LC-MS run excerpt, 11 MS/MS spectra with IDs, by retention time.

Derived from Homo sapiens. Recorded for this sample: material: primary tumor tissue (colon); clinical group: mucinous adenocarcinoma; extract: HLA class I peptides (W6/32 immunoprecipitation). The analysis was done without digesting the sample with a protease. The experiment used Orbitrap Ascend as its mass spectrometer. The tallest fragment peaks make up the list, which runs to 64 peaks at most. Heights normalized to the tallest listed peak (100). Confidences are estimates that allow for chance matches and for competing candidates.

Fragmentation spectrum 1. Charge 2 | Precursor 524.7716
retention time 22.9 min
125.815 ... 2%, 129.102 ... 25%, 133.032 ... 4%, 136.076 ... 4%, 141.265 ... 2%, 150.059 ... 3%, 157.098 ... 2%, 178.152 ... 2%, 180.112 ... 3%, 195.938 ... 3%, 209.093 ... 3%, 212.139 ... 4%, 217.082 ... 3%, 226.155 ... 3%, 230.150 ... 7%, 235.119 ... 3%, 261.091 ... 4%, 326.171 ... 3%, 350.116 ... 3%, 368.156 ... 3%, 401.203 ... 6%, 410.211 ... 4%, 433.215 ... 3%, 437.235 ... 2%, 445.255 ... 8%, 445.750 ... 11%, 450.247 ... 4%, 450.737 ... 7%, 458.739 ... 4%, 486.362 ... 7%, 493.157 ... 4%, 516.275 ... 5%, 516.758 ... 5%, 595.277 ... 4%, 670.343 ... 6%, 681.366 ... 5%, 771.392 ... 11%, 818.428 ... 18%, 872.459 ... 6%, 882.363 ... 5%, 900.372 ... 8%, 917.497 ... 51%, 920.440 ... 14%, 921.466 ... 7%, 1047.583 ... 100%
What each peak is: 150.06 is y1, 595.28 is y5, 920.44 is y8, 226.16 is b2, 670.34 is b6, 771.39 is b7, 450.25 is b8++
Top hit: KPIDSETKM
Confidence: 90%
Mods: none; Error: +1.5 ppm; Precursor neutral mass: 1047.529 Da

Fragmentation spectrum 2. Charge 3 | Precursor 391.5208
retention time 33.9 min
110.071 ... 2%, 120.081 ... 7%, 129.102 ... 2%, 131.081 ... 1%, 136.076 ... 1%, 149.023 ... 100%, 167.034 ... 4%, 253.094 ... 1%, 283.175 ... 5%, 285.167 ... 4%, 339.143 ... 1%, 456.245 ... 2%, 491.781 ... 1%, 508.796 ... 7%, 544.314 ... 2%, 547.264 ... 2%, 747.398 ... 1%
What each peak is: 285.17 is b2, 547.26 is b4, 110.07 is immonium H, 120.08 is immonium F
Top hit: RQFDQDHNL
Confidence: 90%
Mods: none; Error: +3.0 ppm; Precursor neutral mass: 1171.541 Da

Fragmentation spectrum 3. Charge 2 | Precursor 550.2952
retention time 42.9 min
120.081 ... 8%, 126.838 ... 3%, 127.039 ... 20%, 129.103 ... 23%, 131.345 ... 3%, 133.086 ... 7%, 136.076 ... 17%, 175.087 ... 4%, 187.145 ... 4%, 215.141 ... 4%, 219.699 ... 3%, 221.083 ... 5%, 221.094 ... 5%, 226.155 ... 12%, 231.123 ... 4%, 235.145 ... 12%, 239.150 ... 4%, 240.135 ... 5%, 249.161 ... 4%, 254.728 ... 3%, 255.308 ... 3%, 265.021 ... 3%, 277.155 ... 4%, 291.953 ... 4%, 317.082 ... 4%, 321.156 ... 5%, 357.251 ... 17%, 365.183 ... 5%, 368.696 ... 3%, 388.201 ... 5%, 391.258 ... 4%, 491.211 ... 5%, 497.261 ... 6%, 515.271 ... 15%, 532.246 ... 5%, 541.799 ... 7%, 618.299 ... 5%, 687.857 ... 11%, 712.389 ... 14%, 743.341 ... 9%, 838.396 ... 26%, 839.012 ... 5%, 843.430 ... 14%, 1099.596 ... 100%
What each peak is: 357.25 is y3, 712.39 is y6, 843.43 is y7, 388.20 is b3, 743.34 is b6, 239.15 is b2-H2O, 240.14 is b2-NH3
Top hit: KQMPEEPKL
Confidence: 90%
Mods: none; Error: +1.4 ppm; Precursor neutral mass: 1098.576 Da

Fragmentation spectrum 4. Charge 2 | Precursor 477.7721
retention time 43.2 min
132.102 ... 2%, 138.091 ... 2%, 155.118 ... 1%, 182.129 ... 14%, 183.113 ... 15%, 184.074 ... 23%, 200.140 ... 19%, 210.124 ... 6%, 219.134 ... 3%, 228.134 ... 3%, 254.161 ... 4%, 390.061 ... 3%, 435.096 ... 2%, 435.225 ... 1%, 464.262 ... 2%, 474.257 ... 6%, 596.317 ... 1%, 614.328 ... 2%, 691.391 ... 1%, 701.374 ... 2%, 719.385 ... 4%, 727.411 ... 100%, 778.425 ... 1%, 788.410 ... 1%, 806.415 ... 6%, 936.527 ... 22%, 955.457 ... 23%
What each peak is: 132.10 is y1, 219.13 is y2, 474.26 is y5, 727.41 is y7, 228.13 is b2, 210.12 is b2-H2O, 464.26 is b4-NH3, 719.39 is b7-NH3, 806.42 is b8-NH3, 200.14 is a2, 254.16 is PR internal, 596.32 is PRPGTS internal
Top hit: QVPRPGTSL
Confidence: 99%
Mods: none; Error: +0.2 ppm; Precursor neutral mass: 953.530 Da

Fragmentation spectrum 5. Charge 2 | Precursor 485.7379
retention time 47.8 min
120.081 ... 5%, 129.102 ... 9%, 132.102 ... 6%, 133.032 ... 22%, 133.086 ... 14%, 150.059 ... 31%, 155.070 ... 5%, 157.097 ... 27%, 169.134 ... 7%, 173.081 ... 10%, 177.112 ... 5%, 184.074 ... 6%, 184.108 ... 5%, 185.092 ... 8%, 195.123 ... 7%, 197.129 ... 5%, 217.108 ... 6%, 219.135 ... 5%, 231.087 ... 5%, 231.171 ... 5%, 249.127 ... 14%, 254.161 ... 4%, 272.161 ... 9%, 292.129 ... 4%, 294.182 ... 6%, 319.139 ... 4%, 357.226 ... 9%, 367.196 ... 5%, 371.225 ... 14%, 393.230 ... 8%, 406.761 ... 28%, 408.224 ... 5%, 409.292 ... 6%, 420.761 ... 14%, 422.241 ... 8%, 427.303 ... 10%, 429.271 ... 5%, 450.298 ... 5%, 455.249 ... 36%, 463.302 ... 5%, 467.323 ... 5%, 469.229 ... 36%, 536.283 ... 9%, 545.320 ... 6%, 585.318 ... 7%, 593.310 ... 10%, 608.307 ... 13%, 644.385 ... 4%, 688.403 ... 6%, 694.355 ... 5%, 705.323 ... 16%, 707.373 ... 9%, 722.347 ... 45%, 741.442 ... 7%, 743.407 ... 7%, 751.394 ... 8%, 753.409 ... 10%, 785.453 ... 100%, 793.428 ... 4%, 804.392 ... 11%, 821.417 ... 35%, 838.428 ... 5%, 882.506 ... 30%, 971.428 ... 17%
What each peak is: 150.06 is y1, 249.13 is y2, 408.22 is b4, 536.28 is b5, 593.31 is b6, 722.35 is b7, 821.42 is b8, 292.13 is b3-NH3, 705.32 is b7-NH3, 804.39 is b8-NH3, 184.11 is a2, 694.36 is a7, 294.18 is PPV internal, 422.24 is PPVQ internal, 608.31 is PPVQGE internal
Top hit: NPPVQGEVM
Confidence: 99%
Mods: none; Error: +2.3 ppm; Precursor neutral mass: 969.461 Da

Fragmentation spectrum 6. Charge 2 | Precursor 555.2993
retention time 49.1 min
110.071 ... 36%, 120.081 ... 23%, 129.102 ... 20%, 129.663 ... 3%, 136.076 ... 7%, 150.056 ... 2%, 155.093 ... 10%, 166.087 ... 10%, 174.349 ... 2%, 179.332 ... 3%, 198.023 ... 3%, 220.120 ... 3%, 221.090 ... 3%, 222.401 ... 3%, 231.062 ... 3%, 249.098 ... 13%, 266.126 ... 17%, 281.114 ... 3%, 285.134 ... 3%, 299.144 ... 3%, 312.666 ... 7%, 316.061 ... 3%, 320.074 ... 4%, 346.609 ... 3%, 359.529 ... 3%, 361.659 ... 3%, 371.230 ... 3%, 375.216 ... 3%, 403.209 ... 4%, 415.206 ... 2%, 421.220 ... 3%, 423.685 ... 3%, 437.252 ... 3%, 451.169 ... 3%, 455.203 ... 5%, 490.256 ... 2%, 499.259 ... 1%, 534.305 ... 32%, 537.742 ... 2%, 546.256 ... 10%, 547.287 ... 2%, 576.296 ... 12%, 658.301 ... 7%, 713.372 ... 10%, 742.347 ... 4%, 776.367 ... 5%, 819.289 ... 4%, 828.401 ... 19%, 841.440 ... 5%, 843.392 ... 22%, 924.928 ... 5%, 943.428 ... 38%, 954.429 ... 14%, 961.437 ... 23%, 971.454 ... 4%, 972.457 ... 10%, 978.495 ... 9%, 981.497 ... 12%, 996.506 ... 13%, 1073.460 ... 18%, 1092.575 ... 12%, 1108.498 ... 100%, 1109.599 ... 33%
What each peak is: 437.25 is y4, 534.31 is y5, 981.50 is y8, 576.30 is b4, 841.44 is b7, 421.22 is b7++, 978.50 is b8, 1109.60 is precursor, 403.21 is HPPA internal, 110.07 is immonium H, 120.08 is immonium F, 136.08 is immonium Y
Top hit: KYFHPPAHL
Confidence: 99%
Mods: none; Error: +2.0 ppm; Precursor neutral mass: 1108.584 Da
Probable co-eluting peptide: HQTKFADDF, 2+, precursor 554.76. Ions: 166.09 is y1, 266.13 is b2, 281.11 is y2, 713.37 is b6, 742.35 is y6, 828.40 is b7, 843.39 is y7, 943.43 is b8, 971.45 is y8

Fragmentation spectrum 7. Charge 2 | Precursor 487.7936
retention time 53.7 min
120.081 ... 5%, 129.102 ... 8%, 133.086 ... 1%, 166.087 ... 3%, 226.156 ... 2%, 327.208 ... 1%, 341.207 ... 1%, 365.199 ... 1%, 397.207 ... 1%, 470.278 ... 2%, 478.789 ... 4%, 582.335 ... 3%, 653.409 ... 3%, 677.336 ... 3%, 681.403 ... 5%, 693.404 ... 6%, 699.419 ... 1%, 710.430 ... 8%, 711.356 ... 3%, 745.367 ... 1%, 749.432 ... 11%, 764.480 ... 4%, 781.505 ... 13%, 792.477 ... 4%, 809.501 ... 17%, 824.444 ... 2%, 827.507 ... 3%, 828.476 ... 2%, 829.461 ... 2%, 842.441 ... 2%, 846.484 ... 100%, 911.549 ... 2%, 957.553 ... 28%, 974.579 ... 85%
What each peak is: 166.09 is y1, 749.43 is y6, 846.48 is y7, 226.16 is b2, 710.43 is b6, 809.50 is b7, 828.48 is y7-H2O, 829.46 is y7-NH3, 693.40 is b6-NH3, 792.48 is b7-NH3, 781.51 is a7, 478.79 is precursor-H2O++, 974.58 is precursor, 582.34 is PTRLN internal, 681.40 is PTRLNV internal, 120.08 is immonium F
Top hit: KPTRLNVF
Confidence: 99%
Mods: none; Error: +1.8 ppm; Precursor neutral mass: 973.573 Da

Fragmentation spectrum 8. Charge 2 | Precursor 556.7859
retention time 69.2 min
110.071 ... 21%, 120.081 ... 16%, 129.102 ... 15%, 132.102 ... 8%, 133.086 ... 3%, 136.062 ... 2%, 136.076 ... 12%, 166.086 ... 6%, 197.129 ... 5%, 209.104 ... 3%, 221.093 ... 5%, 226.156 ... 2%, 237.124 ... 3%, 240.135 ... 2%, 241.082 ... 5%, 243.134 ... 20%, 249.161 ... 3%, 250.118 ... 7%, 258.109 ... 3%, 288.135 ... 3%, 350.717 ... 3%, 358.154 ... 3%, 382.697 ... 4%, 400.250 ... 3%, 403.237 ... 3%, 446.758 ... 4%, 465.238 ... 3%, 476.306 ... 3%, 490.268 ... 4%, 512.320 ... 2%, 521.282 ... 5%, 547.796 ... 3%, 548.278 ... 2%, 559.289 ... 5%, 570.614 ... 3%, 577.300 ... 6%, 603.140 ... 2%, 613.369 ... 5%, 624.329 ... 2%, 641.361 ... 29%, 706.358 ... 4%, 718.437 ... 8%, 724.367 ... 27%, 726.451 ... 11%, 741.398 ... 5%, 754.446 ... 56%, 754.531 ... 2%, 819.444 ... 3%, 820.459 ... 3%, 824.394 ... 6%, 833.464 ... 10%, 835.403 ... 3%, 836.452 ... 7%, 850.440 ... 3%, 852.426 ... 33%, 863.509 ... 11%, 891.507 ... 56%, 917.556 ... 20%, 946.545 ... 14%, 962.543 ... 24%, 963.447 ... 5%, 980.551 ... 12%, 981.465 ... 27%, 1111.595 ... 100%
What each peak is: 132.10 is y1, 226.16 is b2, 490.27 is b4, 577.30 is b5, 724.37 is b6, 852.43 is b7, 981.47 is b8, 243.13 is y2-H2O, 237.12 is b4-NH3++, 559.29 is b5-H2O, 706.36 is b6-H2O, 835.40 is b7-NH3, 120.08 is immonium F, 136.08 is immonium Y
Top hit: KPYTSFQEL
Confidence: 99%
Mods: none; Error: +2.0 ppm; Precursor neutral mass: 1111.557 Da

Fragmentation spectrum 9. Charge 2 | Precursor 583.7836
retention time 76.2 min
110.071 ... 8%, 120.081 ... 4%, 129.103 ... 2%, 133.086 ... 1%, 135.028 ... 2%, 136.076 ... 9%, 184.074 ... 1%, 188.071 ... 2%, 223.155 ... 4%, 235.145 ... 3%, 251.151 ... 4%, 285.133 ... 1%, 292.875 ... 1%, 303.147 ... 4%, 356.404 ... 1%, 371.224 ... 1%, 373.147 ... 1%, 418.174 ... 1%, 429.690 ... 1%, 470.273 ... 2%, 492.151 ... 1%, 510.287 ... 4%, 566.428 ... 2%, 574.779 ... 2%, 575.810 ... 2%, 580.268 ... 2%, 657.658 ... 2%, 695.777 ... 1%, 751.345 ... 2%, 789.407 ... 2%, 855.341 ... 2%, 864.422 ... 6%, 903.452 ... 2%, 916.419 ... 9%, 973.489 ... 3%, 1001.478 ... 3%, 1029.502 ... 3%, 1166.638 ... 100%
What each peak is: 303.15 is y2, 418.17 is y3, 916.42 is y8, 1029.50 is y9, 251.15 is b2, 864.42 is b8, 1001.48 is b9, 285.13 is y2-H2O, 223.16 is a2, 973.49 is a9, 574.78 is precursor-H2O++, 110.07 is immonium H, 120.08 is immonium F
Top hit: HLDGNVLDHF
Confidence: 99%
Mods: none; Error: +0.9 ppm; Precursor neutral mass: 1165.553 Da

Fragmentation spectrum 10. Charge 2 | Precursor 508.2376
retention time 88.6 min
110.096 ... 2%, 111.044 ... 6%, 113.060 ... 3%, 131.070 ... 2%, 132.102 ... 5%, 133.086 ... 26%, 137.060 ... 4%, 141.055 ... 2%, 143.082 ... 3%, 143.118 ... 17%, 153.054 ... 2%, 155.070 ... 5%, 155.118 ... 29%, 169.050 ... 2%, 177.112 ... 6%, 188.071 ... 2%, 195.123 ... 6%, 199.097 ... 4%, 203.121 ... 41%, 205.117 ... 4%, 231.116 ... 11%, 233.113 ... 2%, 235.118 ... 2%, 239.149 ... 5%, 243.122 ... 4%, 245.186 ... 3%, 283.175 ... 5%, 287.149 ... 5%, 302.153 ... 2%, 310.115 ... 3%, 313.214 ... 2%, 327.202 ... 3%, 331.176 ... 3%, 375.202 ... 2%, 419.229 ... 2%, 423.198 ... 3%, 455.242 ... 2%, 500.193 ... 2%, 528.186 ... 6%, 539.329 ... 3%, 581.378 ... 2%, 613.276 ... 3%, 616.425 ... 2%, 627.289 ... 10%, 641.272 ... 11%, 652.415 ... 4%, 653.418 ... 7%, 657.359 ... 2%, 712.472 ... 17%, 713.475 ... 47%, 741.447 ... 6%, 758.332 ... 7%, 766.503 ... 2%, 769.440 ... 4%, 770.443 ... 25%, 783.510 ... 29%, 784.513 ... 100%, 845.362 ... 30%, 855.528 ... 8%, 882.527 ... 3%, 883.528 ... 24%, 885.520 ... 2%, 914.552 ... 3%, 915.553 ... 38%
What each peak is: 455.24 is y3, 627.29 is y5, 758.33 is y6, 845.36 is y7, 143.12 is a2
Top hit: GISMGDHLW
Confidence: 90%
Mods: none; Error: +1.3 ppm; Precursor neutral mass: 1014.461 Da
Probable co-eluting peptide: VMAPRTLLL, 2+, precursor 507.31. Ions: 132.10 is y1, 231.12 is b2, 245.19 is y2, 302.15 is b3, 712.47 is y6, 769.44 is b7, 783.51 is y7, 882.53 is b8, 914.55 is y8

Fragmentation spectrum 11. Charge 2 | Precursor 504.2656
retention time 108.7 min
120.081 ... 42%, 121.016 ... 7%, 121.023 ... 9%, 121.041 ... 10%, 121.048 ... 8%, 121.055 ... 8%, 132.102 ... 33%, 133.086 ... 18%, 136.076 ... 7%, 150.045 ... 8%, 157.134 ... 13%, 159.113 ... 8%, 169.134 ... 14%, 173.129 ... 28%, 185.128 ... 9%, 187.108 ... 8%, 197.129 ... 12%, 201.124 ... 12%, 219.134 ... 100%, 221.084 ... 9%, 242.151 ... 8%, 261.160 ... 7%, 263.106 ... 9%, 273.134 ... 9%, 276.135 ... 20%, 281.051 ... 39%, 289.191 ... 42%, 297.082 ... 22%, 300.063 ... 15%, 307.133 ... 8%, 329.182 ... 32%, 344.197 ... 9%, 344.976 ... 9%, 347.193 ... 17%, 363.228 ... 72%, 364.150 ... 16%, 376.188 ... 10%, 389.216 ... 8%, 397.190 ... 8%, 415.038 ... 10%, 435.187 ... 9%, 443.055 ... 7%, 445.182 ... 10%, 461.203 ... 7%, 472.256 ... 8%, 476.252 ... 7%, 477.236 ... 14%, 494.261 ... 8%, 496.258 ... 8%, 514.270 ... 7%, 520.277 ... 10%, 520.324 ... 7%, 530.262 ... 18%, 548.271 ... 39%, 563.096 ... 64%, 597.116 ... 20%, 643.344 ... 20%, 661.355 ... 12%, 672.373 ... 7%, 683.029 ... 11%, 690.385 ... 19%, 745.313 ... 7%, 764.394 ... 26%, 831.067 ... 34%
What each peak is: 132.10 is y1, 219.13 is y2, 347.19 is y3, 494.26 is y4, 690.39 is y6, 187.11 is b2, 514.27 is b5, 201.12 is y2-H2O, 329.18 is y3-H2O, 476.25 is y4-H2O, 477.24 is y4-NH3, 672.37 is y6-H2O, 397.19 is b4-H2O, 496.26 is b5-H2O, 159.11 is a2, 344.20 is PVF internal, 472.26 is PVFQ internal, 120.08 is immonium F
Top hit: VSMPVFQSL
Confidence: 99%
Mods: none; Error: +0.9 ppm; Precursor neutral mass: 1006.517 Da